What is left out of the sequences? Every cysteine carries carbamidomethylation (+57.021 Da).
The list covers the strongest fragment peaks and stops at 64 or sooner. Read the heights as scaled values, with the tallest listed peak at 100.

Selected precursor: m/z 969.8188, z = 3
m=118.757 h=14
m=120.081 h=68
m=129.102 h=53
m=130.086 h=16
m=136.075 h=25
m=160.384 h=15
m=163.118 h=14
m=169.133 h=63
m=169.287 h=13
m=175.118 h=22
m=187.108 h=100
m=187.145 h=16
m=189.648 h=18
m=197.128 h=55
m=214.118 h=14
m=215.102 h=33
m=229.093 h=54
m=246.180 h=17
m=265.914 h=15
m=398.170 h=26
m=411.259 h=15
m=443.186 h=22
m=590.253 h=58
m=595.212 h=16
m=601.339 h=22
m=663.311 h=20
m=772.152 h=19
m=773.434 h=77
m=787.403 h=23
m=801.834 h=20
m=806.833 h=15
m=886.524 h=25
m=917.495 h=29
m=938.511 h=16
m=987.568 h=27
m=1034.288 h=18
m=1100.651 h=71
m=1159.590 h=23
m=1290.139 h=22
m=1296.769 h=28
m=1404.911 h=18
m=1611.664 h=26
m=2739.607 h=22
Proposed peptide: DVNNFDQ(deam)DFTREEPVLTLVDEAIVK
Certainty: likely, 65%
Not ruled out: DVNNFDQDFTREEPVLTLVDEAIVK picked at isotope +1 (unlikely, 20%)
Fragment ions for the leading candidate: 120.08 F immonium, 129.10 y_1-H2O, 130.09 y_1-NH3, 169.13 PV-CO internal, 187.11 a_2, 197.13 PV internal, 214.12 VN internal, 215.10 b_2, 229.09 NN internal, 246.18 y_2, 411.26 PVLT internal, 443.19 b_4, 590.25 b_5, 773.43 y_7, 886.52 y_8, 987.57 y_9, 1100.65 y_10, 1159.59 y_20^2, 1290.14 y_22^2, 1296.77 y_12, 1611.66 b_13

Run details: Organism: Homo sapiens. Sample conditions: method: strong cation exchange fractionation; extract: strong cation exchange peptide fraction; fraction: SCX fraction 4. The proteins were cleaved with trypsin. Dissociation method: HCD.